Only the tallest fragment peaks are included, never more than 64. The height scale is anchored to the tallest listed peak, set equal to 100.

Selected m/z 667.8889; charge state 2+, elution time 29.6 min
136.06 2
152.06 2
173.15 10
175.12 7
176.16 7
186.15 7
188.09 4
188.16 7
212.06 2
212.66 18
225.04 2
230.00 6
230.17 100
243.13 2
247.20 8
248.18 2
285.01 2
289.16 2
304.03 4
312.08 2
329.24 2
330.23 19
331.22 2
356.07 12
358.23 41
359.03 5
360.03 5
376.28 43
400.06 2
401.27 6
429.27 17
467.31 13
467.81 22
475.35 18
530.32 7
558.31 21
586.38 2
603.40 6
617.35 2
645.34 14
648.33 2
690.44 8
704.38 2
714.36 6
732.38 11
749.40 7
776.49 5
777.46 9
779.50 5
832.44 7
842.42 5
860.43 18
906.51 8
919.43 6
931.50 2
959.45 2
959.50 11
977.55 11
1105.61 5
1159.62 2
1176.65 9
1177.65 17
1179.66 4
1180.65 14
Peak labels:
376.28 y1
475.35 y2
603.40 y3
690.44 y4
777.46 y5
906.51 y6
977.55 y7
358.23 b1
429.27 b2
558.31 b3
645.34 b4
732.38 b5
860.43 b6
959.50 b7
586.38 y3-NH3
714.36 b5-H2O
842.42 b6-H2O
330.23 a1
401.27 a2
530.32 a3
617.35 a4
704.38 a5
832.44 a6
931.50 a7
230.17 intact tag
Ranking: {"[TMT6plex]-QAESSQVK[TMT6plex]": "near certain"}
Molecular formula: C51[13C]8H101N13[15N]2O19; Calculated mass: 1333.7607 Da; Backbone bonds with an ion: 7 of 7; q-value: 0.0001

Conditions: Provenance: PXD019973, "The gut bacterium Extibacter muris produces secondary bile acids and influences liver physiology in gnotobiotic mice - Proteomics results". The sample under study is from Mus musculus. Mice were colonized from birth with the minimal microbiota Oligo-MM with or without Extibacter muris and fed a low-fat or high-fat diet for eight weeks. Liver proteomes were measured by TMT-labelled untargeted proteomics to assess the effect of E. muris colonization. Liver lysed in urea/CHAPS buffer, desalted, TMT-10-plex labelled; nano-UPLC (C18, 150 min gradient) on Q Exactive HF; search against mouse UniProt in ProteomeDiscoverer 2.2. Digested with trypsin. Acquisition instrument: Q Exactive HF.